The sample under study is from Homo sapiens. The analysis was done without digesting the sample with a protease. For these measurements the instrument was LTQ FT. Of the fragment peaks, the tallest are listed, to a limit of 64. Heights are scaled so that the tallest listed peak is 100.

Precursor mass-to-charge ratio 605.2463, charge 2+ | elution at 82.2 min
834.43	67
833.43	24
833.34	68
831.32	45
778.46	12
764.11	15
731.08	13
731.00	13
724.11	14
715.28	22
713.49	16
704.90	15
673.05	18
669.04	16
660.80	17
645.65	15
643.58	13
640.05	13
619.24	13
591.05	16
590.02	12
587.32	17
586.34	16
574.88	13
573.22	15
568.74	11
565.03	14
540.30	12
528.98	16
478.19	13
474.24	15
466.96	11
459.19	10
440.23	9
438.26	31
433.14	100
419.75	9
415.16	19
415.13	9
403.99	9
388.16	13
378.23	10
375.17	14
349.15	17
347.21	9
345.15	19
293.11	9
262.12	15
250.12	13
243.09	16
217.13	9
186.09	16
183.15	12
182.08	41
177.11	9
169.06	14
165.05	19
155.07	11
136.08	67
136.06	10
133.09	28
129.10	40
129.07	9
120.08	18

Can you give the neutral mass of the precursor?
Taking the proton mass 1.00728 off the m/z and then multiplying by 2 gives 1208.478 Da.

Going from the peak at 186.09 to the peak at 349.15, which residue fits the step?
The residue mass of tyrosine (Y) is 163.06, which matches the gap of 163.06.

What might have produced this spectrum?
GQYESWNYY
Reliability: 99%
Not ruled out: -

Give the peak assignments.
182.08 y1, 345.15 y2, 459.19 y3, 186.09 b2, 349.15 b3, 478.19 b4, 715.28 y5-NH3, 169.06 b2-NH3, 136.08 immonium Y

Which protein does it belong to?
DnaJ homolog subfamily C member 10 (DNAJC10, Q8IXB1), residues 110 to 118.

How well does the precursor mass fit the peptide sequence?
Calc. m/z 605.2460, error +0.5 ppm.

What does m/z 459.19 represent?
For m/z 459.19, the assignment is y3: the last 3 residues (NYY), charge 1+.